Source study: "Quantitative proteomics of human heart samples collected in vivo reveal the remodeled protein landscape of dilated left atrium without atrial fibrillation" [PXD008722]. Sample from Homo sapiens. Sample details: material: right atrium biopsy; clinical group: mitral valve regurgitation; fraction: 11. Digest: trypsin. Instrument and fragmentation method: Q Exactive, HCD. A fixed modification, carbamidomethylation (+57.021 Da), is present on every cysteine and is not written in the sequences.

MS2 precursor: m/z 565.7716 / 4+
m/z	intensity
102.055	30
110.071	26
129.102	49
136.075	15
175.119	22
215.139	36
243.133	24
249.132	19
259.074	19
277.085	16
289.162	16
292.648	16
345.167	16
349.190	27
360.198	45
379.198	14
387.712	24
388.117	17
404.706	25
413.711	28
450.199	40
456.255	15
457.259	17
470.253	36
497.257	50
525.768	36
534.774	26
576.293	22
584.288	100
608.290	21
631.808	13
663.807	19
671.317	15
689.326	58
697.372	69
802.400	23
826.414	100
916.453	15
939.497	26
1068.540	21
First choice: KKMEGDLNEM[Oxidation]EIQ[Deamidated]LSHANR - 99%
Formula: C92H154N28O34S2
Theoretical neutral mass: 2259.0624 Da
Precursor mass error: -2.2 ppm
Backbone bonds with an ion: 13 of 18
Neutral mass: 2259.057 Da
Residues the ladder does not order: M3-D6, L7-N8
Annotated peaks: 102.055: E immonium | 110.071: H immonium | 129.102: b2^2+ | 175.119: y1 | 215.139: int EI-28 | 243.133: int EI | 249.132: y4^2+ | 259.074: int EM[Oxidation]-18 | 277.085: int EM[Oxidation] | 289.162: y2 | 292.648: y5^2+ | 345.167: b6^2+ | 349.190: y6^2+ | 360.198: y3 | 404.706: y7-18^2+ | 413.711: y7^2+ | 470.253: y8^2+ | 497.257: y4 | 525.768: y9-18^2+ | 534.774: y9^2+ | 576.293: y10-64^2+ | 584.288: y5 | 608.290: y10^2+ | 663.807: y11-18^2+ | 671.317: b6-18 | 689.326: b6 | 697.372: y6 | 826.414: y7 | 916.453: b8 | 939.497: y8 | 1068.540: y9